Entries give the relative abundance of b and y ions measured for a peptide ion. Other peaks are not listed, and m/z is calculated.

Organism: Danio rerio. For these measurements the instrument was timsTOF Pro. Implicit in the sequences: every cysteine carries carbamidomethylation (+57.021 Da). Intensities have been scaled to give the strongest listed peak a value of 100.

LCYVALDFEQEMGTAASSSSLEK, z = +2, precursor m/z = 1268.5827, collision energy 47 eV
(274.122, 13) b2 / (276.155, 28) y2 / (389.239, 13) y3 / (437.185, 2) b3 / (476.271, 8) y4 / (536.254, 9) b4 /
(563.304, 23) y5 / (607.291, 100) b5 / (650.336, 9) y6 / (720.375, 39) b6 / (737.368, 84) y7 / (808.405, 37) y8 /
(835.402, 33) b7 / (879.442, 16) y9 / (980.490, 25) y10 / (982.470, 14) b8 / (1037.511, 50) y11 / (1111.513, 3) b9 /
(1168.551, 41) y12 / (1239.571, 6) b10 / (1297.594, 10) y13 / (1368.614, 9) b11 / (1425.653, 10) y14 / (1499.655, 7) b12 /
(1554.695, 9) y15 / (1556.676, 2) b13 / (1657.724, 9) b14

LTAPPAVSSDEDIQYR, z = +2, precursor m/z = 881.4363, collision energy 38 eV
(286.176, 34) b3 / (338.182, 47) y2 / (383.229, 41) b4 / (466.241, 30) y3 / (480.282, 9) b5 / (551.319, 9) b6 /
(579.325, 14) y4 / (650.387, 100) b7 / (694.352, 11) y5 / (737.419, 37) b8 / (823.394, 11) y6 / (824.451, 20) b9 /
(938.421, 34) y7 / (1025.453, 9) y8 / (1112.485, 58) y9 / (1211.554, 22) y10 / (1282.591, 22) y11 / (1296.632, 21) b13 /
(1379.644, 22) y12 / (1476.697, 42) y13

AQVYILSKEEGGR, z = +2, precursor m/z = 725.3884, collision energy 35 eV
(200.103, 10) b2 / (289.162, 19) y3 / (299.171, 60) b3 / (418.204, 9) y4 / (462.235, 100) b4 / (547.247, 30) y5 /
(575.319, 17) b5 / (675.342, 45) y6 / (688.403, 4) b6 / (762.374, 50) y7 / (875.458, 54) y8 / (988.542, 22) y9 /
(1032.572, 22) b9 / (1151.605, 11) y10 / (1161.615, 4) b10 / (1250.674, 16) y11

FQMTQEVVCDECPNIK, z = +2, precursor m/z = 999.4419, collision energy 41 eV
(276.134, 87) b2 / (374.240, 31) y3 / (407.175, 38) b3 / (471.293, 100) y4 / (508.222, 34) b4 / (631.323, 26) y5 /
(636.281, 33) b5 / (760.366, 14) y6 / (765.324, 32) b6 / (864.392, 44) b7 / (875.393, 9) y7 / (963.460, 22) b8 /
(1035.423, 28) y8 / (1134.492, 12) y9 / (1233.560, 29) y10 / (1362.603, 21) y11 / (1490.661, 34) y12 / (1527.591, 6) b12 /
(1591.709, 7) y13

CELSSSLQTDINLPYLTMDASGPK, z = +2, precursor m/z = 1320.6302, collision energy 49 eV
(244.166, 38) y2 / (290.081, 64) b2 / (301.187, 100) y3 / (388.219, 45) y4 / (403.165, 57) b3 / (459.256, 43) y5 /
(490.197, 94) b4 / (574.283, 37) y6 / (577.229, 38) b5 / (664.261, 23) b6 / (705.324, 51) y7 / (777.345, 26) b7 /
(806.371, 26) y8 / (905.403, 51) b8 / (919.455, 10) y9 / (1006.451, 15) b9 / (1082.519, 29) y10 / (1121.478, 48) b10 /
(1179.571, 22) y11 / (1234.562, 90) b11 / (1292.656, 30) y12 / (1348.605, 71) b12 / (1406.698, 32) y13 / (1461.689, 46) b13

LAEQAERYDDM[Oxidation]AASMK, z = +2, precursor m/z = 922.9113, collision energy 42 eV
(278.153, 38) y2 / (314.171, 33) b3 / (365.185, 27) y3 / (436.222, 100) y4 / (442.230, 74) b4 / (507.260, 38) y5 /
(513.267, 15) b5 / (642.309, 18) b6 / (654.295, 77) y6 / (769.322, 33) y7 / (798.410, 34) b7 / (884.349, 12) y8 /
(961.474, 55) b8 / (1076.501, 45) b9 / (1338.563, 44) b11

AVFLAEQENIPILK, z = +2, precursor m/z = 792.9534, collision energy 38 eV
(260.197, 29) y2 / (318.181, 11) b3 / (373.281, 11) y3 / (431.265, 42) b4 / (470.334, 100) y4 / (502.302, 51) b5 /
(631.345, 13) b6 / (697.461, 28) y6 / (759.404, 52) b7 / (826.503, 33) y7 / (954.562, 33) y8 / (1002.489, 46) b9 /
(1083.604, 14) y9 / (1115.573, 21) b10 / (1154.642, 51) y10

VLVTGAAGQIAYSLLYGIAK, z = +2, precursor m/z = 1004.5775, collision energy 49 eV
(218.150, 67) y2 / (312.228, 16) b3 / (331.234, 74) y3 / (388.255, 53) y4 / (413.276, 96) b4 / (470.297, 84) b5 /
(541.334, 25) b6 / (551.319, 68) y5 / (612.372, 63) b7 / (664.403, 40) y6 / (669.393, 35) b8 / (777.487, 19) y7 /
(797.452, 72) b9 / (864.519, 93) y8 / (910.536, 95) b10 / (981.573, 60) b11 / (1027.582, 61) y9 / (1098.619, 100) y10 /
(1211.703, 40) y11 / (1339.762, 51) y12 / (1396.783, 61) y13 / (1467.821, 16) y14 / (1538.858, 37) y15

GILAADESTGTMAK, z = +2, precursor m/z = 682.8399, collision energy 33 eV
(218.150, 45) y2 / (284.197, 58) b3 / (349.190, 46) y3 / (355.234, 26) b4 / (426.271, 24) b5 / (450.238, 26) y4 /
(507.260, 17) y5 / (541.298, 31) b6 / (608.307, 23) y6 / (670.341, 17) b7 / (695.339, 40) y7 / (757.373, 19) b8 /
(824.382, 35) y8 / (915.442, 36) b10 / (939.409, 71) y9 / (1010.446, 100) y10 / (1016.490, 32) b11 / (1081.483, 64) y11 /
(1194.567, 46) y12

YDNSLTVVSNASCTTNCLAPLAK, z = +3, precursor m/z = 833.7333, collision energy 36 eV
(218.150, 5) y2 / (279.098, 6) b2 / (331.234, 6) y3 / (386.723, 6) y7++ / (393.140, 6) b3 / (428.287, 100) y4 /
(443.744, 5) y8++ / (480.173, 1) b4 / (494.268, 5) y9++ / (499.324, 10) y5 / (544.792, 3) y10++ / (593.257, 6) b5 /
(612.408, 14) y6 / (624.807, 7) y11++ / (668.323, 3) y12++ / (694.304, 8) b6 / (703.842, 5) y13++ / (760.863, 3) y14++ /
(772.439, 9) y7 / (793.373, 9) b7 / (804.379, 11) y15++ / (853.914, 6) y16++ / (886.482, 26) y8 / (892.441, 18) b8 /
(903.448, 4) y17++ / (953.972, 7) y18++ / (979.473, 1) b9 / (987.529, 21) y9 / (1088.577, 12) y10 / (1093.516, 4) b10 /
(1164.553, 5) b11 / (1248.608, 4) y11 / (1251.585, 4) b12 / (1335.640, 4) y12 / (1406.677, 1) y13